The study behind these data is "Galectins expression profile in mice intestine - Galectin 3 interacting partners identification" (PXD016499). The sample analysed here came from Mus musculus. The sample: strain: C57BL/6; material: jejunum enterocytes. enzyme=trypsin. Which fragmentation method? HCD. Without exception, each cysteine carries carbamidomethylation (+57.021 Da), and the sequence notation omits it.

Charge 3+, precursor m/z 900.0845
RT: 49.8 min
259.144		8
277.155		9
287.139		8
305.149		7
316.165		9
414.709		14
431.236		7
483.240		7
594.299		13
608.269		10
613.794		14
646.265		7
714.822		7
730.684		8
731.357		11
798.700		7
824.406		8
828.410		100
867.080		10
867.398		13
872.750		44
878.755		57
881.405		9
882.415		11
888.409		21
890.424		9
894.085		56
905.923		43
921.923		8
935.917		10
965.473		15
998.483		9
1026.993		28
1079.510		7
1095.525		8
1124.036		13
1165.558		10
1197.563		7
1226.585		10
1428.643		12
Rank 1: (ac)-VYM(ox)GHGGKPWVSDFNHPHYQAGR (prob. 85%)
Mods: acetylation on the N-terminus and oxidation on M3
Formula: C122H168N36O33S
Mass error: +0.8 ppm
Bond coverage: 14 of 22
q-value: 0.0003
Protein match: Cytosolic non-specific dipeptidase (Cndp2, Q9D1A2)
Protein positions: 376-398
Observed mass: 2697.232 Da
Order not fixed by the main ion series: V1-Y2, G7-K8, P9-V11, S12-D13, Q20-R23
Fragment matches: {"277.155": "a2", "287.139": "b2-H2O", "305.149": "b2", "414.709": "y7^2", "431.236": "y4", "483.240": "y8^2", "594.299": "y5", "613.794": "y10^2", "646.265": "b5", "714.822": "y12^2", "731.357": "y6", "798.700": "y21^3", "824.406": "b8-CH4SO", "828.410": "y7", "867.398": "b15^2", "878.755": "parent-CH4SO^3", "888.409": "b8", "894.085": "parent-H2O^3", "905.923": "y15^2", "935.917": "b16^2", "965.473": "y8", "998.483": "y17^2", "1026.993": "y18^2", "1079.510": "y9", "1095.525": "y19^2", "1124.036": "y20^2", "1165.558": "y21-CH4SO^2", "1197.563": "y21^2", "1226.585": "y10", "1428.643": "y12"}